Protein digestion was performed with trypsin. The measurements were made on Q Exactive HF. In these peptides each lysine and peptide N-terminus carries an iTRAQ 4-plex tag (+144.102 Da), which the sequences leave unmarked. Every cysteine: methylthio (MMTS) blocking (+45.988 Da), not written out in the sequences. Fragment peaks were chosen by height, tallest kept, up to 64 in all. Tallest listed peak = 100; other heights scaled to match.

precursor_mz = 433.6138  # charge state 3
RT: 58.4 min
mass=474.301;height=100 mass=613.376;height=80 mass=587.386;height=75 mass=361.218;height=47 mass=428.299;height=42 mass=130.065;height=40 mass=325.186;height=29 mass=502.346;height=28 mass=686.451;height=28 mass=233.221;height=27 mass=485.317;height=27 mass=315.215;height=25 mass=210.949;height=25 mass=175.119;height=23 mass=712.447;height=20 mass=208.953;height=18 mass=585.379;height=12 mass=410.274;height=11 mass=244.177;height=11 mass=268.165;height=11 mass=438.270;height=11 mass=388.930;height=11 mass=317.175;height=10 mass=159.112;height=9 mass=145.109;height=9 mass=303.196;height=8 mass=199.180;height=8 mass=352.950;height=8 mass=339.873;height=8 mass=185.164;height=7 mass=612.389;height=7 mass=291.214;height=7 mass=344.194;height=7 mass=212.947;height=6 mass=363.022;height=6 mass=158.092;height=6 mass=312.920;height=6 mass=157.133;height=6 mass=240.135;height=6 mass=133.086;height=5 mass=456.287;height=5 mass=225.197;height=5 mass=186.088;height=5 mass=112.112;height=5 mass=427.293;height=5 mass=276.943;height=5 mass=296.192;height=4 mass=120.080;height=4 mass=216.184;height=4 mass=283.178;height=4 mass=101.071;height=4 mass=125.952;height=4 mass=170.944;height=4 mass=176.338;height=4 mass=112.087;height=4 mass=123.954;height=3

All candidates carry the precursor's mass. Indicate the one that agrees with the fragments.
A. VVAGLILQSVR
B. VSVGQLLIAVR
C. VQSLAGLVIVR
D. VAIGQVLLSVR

Option D. b and y ion matches: 3 for A, 2 for B, 2 for C and 11 for D.

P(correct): 0.99
Assignments: immonium Q at 101.071; immonium R-NH3 at 112.087; intact tag at 145.109; y1-NH3 at 158.092; y1 at 175.119; internal GQ at 186.088; a1 at 216.184; b1 at 244.177; b2 at 315.215; y3-NH3 at 344.194; y3 at 361.218; b3 at 428.299; y4-H2O at 456.287; y4 at 474.301; b4 at 485.317; a5 at 585.379; y5 at 587.386; b5 at 613.376; y6 at 686.451; b6 at 712.447